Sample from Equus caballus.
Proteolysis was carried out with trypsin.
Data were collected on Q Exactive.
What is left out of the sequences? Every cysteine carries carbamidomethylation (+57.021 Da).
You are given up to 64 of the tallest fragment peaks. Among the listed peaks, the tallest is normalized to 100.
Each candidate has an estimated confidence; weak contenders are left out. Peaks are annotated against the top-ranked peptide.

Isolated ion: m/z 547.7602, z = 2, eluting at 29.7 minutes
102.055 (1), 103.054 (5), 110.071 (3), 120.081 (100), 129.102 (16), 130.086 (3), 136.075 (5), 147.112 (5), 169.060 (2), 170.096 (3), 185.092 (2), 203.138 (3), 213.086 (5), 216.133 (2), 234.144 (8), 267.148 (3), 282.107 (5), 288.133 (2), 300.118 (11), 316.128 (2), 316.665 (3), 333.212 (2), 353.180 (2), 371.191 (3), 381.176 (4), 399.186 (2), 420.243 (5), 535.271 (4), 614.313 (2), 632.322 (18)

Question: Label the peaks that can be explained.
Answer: 147.112: y1, 234.144: y2, 333.212: y3, 420.243: y4, 535.271: y5, 632.322: y6, 316.665: y6^2, 169.060: b2, 316.128: b3, 129.102: y1-H2O, 130.086: y1-NH3, 216.133: y2-H2O, 614.313: y6-H2O, 288.133: a3, 185.092: int(PD-CO), 213.086: int(PD), 282.107: int(PDS-H2O), 300.118: int(PDS), 399.186: int(PDSV), 120.081: imm. F

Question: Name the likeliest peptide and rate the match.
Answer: {"[Gln->pyro-Glu]-QGFFPDSVSK": 0.99}

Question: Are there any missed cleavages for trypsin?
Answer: No missed sites.

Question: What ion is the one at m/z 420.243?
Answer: The ion observed at m/z 420.243 is y4. It represents the last 4 residues (SVSK), charge 1+.